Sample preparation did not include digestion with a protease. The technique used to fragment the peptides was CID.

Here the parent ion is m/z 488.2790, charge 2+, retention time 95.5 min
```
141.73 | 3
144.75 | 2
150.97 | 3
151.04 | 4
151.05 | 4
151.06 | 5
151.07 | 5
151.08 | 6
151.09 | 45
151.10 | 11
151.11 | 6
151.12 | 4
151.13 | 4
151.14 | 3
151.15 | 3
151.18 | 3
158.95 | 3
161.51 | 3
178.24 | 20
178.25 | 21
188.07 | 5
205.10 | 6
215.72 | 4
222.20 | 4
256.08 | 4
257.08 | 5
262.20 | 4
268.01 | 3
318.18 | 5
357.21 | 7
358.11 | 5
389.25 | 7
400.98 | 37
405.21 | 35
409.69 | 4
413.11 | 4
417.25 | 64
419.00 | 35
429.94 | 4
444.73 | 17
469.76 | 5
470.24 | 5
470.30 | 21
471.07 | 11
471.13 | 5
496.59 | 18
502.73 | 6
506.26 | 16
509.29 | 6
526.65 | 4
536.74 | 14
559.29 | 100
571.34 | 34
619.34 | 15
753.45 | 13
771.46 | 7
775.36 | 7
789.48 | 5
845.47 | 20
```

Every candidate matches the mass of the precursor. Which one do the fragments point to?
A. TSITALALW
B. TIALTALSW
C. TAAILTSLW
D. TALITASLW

C, which is TAAILTSLW.

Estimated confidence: 99%
Annotation: 205.10 = y1, 318.18 = y2, 357.21 = b4, 405.21 = y3, 470.30 = b5, 506.26 = y4, 571.34 = b6, 619.34 = y5, 753.45 = b8-H2O, 771.46 = b8